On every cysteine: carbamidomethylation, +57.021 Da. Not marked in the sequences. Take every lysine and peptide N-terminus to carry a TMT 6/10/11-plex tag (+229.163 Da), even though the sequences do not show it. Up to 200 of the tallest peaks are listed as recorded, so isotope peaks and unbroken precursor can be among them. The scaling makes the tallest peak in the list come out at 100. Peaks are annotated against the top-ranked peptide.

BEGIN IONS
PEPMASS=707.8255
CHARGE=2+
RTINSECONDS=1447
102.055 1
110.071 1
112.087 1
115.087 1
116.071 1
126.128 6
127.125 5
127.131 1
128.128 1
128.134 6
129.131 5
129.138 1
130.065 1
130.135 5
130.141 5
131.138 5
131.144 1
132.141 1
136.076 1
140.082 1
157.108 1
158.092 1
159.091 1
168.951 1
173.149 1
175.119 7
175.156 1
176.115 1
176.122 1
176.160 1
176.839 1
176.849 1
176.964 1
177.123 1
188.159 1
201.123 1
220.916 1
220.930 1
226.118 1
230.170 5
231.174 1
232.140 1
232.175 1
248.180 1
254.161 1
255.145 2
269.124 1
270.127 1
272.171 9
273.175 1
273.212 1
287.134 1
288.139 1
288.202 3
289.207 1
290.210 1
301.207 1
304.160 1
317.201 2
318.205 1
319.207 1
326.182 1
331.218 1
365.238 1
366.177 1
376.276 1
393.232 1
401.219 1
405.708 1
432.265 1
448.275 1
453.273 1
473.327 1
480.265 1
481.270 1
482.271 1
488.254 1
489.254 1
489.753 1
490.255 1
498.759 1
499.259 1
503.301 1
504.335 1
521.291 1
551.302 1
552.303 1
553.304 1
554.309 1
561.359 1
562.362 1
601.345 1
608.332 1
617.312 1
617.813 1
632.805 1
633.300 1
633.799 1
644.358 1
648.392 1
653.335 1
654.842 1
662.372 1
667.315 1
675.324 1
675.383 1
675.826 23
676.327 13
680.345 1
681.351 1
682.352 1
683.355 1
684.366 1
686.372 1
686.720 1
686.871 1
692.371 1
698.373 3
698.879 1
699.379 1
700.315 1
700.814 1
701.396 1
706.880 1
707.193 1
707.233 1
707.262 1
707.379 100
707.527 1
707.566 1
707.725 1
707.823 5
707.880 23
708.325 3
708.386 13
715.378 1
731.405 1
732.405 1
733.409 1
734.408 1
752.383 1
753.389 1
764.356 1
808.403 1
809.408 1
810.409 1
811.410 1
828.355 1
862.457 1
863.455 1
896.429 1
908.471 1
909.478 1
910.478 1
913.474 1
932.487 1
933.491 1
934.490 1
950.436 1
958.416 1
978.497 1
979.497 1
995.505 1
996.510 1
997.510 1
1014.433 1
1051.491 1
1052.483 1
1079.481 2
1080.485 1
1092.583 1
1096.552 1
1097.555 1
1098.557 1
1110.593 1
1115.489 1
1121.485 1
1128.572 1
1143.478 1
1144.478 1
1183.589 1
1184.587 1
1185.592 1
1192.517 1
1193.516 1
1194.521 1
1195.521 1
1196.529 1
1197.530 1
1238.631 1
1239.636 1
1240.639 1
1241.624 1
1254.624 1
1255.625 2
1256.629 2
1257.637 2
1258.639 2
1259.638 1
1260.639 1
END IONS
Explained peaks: [(175.119, "y1"), (272.171, "y2"), (393.232, "b1"), (521.291, "b2"), (828.355, "b4"), (1014.433, "b5"), (1143.478, "b6"), (157.108, "y1-H2O"), (158.092, "y1-NH3"), (254.161, "y2-H2O"), (255.145, "y2-NH3"), (958.416, "y7-CH4SO"), (764.356, "b4-CH4SO"), (950.436, "b5-CH4SO"), (1079.481, "b6-CH4SO"), (365.238, "a1"), (1115.489, "a6"), (675.826, "precursor-CH4SO^2"), (707.823, "precursor^2"), (102.055, "imm E"), (112.087, "imm R-NH3"), (136.076, "imm Y"), (159.091, "imm W"), (230.170, "whole tag"), (126.128, "reporter"), (127.125, "reporter"), (127.131, "reporter"), (128.128, "reporter"), (128.134, "reporter"), (129.131, "reporter"), (129.138, "reporter"), (130.135, "reporter"), (130.141, "reporter"), (131.138, "reporter"), (131.144, "reporter"), (132.141, "reporter isotope"), (176.122, "y1 isotope"), (231.174, "whole tag isotope"), (232.175, "whole tag 2nd isotope"), (273.175, "y2 isotope"), (676.327, "precursor-CH4SO^2 isotope"), (708.325, "precursor^2 isotope"), (1080.485, "b6-CH4SO isotope"), (1144.478, "b6 isotope")]
Leading candidate: YQCM[Oxidation]WEPR (0.99)
Modifications: oxidation on M4; Precursor error: -0.6 ppm; Share of listed intensity explained: 36%; Bond coverage: 6 of 7; Stretches of unproven order: C3-M4

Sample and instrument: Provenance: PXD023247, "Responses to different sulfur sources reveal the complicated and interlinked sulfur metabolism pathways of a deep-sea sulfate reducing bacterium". The analysed material came from Oceanidesulfovibrio marinus. Experimental condition: run type: fraction series; strain: CS1; material: cells. Proteolytic enzyme: trypsin. Which instrument and fragmentation? Q Exactive Plus and HCD.